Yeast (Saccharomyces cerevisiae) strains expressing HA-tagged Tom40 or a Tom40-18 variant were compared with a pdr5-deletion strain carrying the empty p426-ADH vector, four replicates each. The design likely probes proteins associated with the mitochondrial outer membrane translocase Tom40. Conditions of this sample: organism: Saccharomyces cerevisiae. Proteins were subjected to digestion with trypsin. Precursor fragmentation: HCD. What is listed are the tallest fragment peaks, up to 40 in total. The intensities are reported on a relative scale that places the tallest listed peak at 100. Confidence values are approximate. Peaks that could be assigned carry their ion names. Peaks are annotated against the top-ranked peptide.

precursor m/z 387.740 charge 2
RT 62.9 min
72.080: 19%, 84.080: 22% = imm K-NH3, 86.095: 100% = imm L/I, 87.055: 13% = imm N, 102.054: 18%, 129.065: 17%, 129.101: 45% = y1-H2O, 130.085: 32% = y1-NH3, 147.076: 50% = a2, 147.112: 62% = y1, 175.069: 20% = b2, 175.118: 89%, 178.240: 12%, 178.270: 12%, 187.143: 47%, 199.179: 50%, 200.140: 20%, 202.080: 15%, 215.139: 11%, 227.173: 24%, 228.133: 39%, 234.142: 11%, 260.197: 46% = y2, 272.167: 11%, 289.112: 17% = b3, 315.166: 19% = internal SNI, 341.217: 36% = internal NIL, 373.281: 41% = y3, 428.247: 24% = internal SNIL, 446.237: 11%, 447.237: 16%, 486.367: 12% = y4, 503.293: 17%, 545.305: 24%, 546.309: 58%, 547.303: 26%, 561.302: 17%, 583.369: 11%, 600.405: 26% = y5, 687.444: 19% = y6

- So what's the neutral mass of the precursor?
  773.465 Da, obtained as 2 × (m/z − 1.00728).

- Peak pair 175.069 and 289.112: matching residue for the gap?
  The match is asparagine (N): gap 114.043, residue mass 114.043.

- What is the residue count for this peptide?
  7 residues long.

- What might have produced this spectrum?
  SSNILIK (prob. 99%)